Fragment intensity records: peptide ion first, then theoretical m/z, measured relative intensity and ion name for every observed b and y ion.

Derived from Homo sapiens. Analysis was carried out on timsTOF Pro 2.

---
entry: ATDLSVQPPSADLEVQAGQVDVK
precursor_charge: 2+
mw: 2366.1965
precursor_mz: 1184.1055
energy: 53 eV
peakList:
  - {mz: 401.203, intensity: 991, ann: "b4"}
  - {mz: 460.277, intensity: 999, ann: "y4"}
  - {mz: 488.235, intensity: 578, ann: "b5"}
  - {mz: 587.304, intensity: 471, ann: "b6"}
  - {mz: 645.357, intensity: 74, ann: "y6"}
  - {mz: 715.362, intensity: 892, ann: "b7"}
  - {mz: 716.394, intensity: 743, ann: "y7"}
  - {mz: 812.415, intensity: 553, ann: "b8"}
  - {mz: 844.452, intensity: 215, ann: "y8"}
  - {mz: 943.521, intensity: 660, ann: "y9"}
  - {mz: 1067.537, intensity: 685, ann: "b11"}
  - {mz: 1185.647, intensity: 883, ann: "y11"}
  - {mz: 1300.674, intensity: 636, ann: "y12"}

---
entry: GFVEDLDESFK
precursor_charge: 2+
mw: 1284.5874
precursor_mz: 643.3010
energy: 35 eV
peakList:
  - {mz: 294.181, intensity: 454, ann: "y2"}
  - {mz: 304.166, intensity: 284, ann: "b3"}
  - {mz: 510.256, intensity: 477, ann: "y4"}
  - {mz: 548.235, intensity: 664, ann: "b5"}
  - {mz: 625.283, intensity: 467, ann: "y5"}
  - {mz: 738.367, intensity: 651, ann: "y6"}
  - {mz: 853.394, intensity: 779, ann: "y7"}
  - {mz: 982.436, intensity: 999, ann: "y8"}
  - {mz: 1081.505, intensity: 325, ann: "y9"}

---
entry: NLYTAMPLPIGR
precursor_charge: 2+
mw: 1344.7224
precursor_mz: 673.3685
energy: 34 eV
peakList:
  - {mz: 228.134, intensity: 170, ann: "b2"}
  - {mz: 391.198, intensity: 206, ann: "b3"}
  - {mz: 442.277, intensity: 320, ann: "y4"}
  - {mz: 492.245, intensity: 216, ann: "b4"}
  - {mz: 563.282, intensity: 206, ann: "b5"}
  - {mz: 652.414, intensity: 999, ann: "y6"}
  - {mz: 694.323, intensity: 178, ann: "b6"}
  - {mz: 783.455, intensity: 575, ann: "y7"}
  - {mz: 854.492, intensity: 224, ann: "y8"}
  - {mz: 955.539, intensity: 633, ann: "y9"}
  - {mz: 1118.603, intensity: 206, ann: "y10"}
  - {mz: 1171.618, intensity: 66, ann: "b11"}

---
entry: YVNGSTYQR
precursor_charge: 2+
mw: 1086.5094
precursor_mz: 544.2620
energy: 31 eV
peakList:
  - {mz: 263.139, intensity: 444, ann: "b2"}
  - {mz: 377.182, intensity: 315, ann: "b3"}
  - {mz: 434.203, intensity: 410, ann: "b4"}
  - {mz: 466.241, intensity: 395, ann: "y3"}
  - {mz: 567.289, intensity: 300, ann: "y4"}
  - {mz: 622.283, intensity: 262, ann: "b6"}
  - {mz: 654.321, intensity: 346, ann: "y5"}
  - {mz: 711.342, intensity: 999, ann: "y6"}
  - {mz: 825.385, intensity: 946, ann: "y7"}
  - {mz: 924.453, intensity: 182, ann: "y8"}

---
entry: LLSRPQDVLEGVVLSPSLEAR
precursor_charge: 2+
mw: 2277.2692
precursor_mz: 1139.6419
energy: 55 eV
peakList:
  - {mz: 246.156, intensity: 999, ann: "y2"}
  - {mz: 470.309, intensity: 452, ann: "b4"}
  - {mz: 672.367, intensity: 615, ann: "y6"}
  - {mz: 695.420, intensity: 982, ann: "b6"}
  - {mz: 759.400, intensity: 521, ann: "y7"}
  - {mz: 810.447, intensity: 999, ann: "b7"}
  - {mz: 1022.599, intensity: 615, ann: "b9"}
  - {mz: 1606.916, intensity: 282, ann: "b15"}

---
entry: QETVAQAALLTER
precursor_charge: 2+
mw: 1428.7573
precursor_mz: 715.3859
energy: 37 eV
peakList:
  - {mz: 359.156, intensity: 889, ann: "b3"}
  - {mz: 458.225, intensity: 720, ann: "b4"}
  - {mz: 518.293, intensity: 786, ann: "y4"}
  - {mz: 631.377, intensity: 918, ann: "y5"}
  - {mz: 702.414, intensity: 551, ann: "y6"}
  - {mz: 773.452, intensity: 933, ann: "y7"}
  - {mz: 901.510, intensity: 764, ann: "y8"}
  - {mz: 912.479, intensity: 309, ann: "b9"}
  - {mz: 972.547, intensity: 999, ann: "y9"}
  - {mz: 1071.616, intensity: 683, ann: "y10"}
  - {mz: 1172.663, intensity: 617, ann: "y11"}

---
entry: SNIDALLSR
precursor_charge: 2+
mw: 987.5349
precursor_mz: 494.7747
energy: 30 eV
peakList:
  - {mz: 262.151, intensity: 92, ann: "y2"}
  - {mz: 375.235, intensity: 401, ann: "y3"}
  - {mz: 430.193, intensity: 86, ann: "b4"}
  - {mz: 488.319, intensity: 371, ann: "y4"}
  - {mz: 501.230, intensity: 199, ann: "b5"}
  - {mz: 559.356, intensity: 561, ann: "y5"}
  - {mz: 614.314, intensity: 168, ann: "b6"}
  - {mz: 674.383, intensity: 999, ann: "y6"}
  - {mz: 787.467, intensity: 264, ann: "y7"}
  - {mz: 814.430, intensity: 121, ann: "b8"}
  - {mz: 901.510, intensity: 132, ann: "y8"}

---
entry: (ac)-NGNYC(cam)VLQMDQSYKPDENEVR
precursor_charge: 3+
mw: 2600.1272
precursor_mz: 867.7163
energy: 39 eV
peakList:
  - {mz: 274.187, intensity: 65, ann: "y2"}
  - {mz: 493.749, intensity: 395, ann: "y8++"}
  - {mz: 517.273, intensity: 253, ann: "y4"}
  - {mz: 575.280, intensity: 405, ann: "y9++"}
  - {mz: 646.315, intensity: 274, ann: "y5"}
  - {mz: 682.826, intensity: 377, ann: "y11++"}
  - {mz: 740.339, intensity: 790, ann: "y12++"}
  - {mz: 805.859, intensity: 808, ann: "y13++"}
  - {mz: 858.395, intensity: 999, ann: "y7"}
  - {mz: 863.372, intensity: 93, ann: "b7"}
  - {mz: 869.889, intensity: 297, ann: "y14++"}
  - {mz: 926.431, intensity: 261, ann: "y15++"}
  - {mz: 975.965, intensity: 380, ann: "y16++"}
  - {mz: 986.490, intensity: 328, ann: "y8"}
  - {mz: 991.430, intensity: 106, ann: "b8"}
  - {mz: 1055.980, intensity: 359, ann: "y17++"}
  - {mz: 1137.512, intensity: 258, ann: "y18++"}
  - {mz: 1149.553, intensity: 147, ann: "y9"}
  - {mz: 1236.585, intensity: 150, ann: "y10"}
  - {mz: 1237.498, intensity: 111, ann: "b10"}
  - {mz: 1479.671, intensity: 263, ann: "y12"}
  - {mz: 1610.712, intensity: 57, ann: "y13"}

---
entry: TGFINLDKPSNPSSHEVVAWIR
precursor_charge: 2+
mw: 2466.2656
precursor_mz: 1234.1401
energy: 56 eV
peakList:
  - {mz: 533.272, intensity: 395, ann: "b5"}
  - {mz: 545.319, intensity: 581, ann: "y4"}
  - {mz: 644.388, intensity: 999, ann: "y5"}
  - {mz: 646.356, intensity: 902, ann: "b6"}
  - {mz: 761.383, intensity: 604, ann: "b7"}
  - {mz: 889.478, intensity: 783, ann: "b8"}
  - {mz: 986.531, intensity: 619, ann: "b9"}
  - {mz: 1009.558, intensity: 507, ann: "y8"}
  - {mz: 1183.622, intensity: 313, ann: "y10"}
  - {mz: 1187.605, intensity: 492, ann: "b11"}
  - {mz: 1280.675, intensity: 313, ann: "y11"}
  - {mz: 1578.802, intensity: 492, ann: "y14"}